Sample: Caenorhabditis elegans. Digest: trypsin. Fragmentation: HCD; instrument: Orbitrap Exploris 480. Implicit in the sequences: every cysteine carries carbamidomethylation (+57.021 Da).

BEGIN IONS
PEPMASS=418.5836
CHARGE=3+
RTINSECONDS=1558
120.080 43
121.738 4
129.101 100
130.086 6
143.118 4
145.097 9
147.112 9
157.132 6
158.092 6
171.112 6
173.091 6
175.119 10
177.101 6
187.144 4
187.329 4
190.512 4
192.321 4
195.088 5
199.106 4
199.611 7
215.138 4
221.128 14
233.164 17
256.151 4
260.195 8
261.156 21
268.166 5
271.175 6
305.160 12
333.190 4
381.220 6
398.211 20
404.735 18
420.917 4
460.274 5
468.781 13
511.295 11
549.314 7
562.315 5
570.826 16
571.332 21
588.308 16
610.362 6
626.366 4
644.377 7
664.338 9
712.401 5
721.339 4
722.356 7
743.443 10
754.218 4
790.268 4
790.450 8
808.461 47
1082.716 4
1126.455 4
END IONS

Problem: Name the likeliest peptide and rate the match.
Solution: LGFKPTVLHGGK, 0.99

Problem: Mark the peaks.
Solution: y1-H2O (129.101), y8 (808.461), Imm-F (120.080), y11^2 M+1 (571.332), y3 (261.156), y4 (398.211), y8^2 (404.735), y11^2 (570.826), y9^2 (468.781), y5 (511.295), b7 (743.443), y1 (147.112), y8-H2O (790.450), y4^2 (199.611), b6 (644.377), b2 (171.112), y1-NH3 (130.086), y6 (610.362), y9-NH3^2 (460.274), y11-NH3^2 (562.315), internal-HG (195.088), internal-GFK (333.190), internal-PT (199.106), b6-H2O (626.366), y5^2 (256.151), a2 (143.118)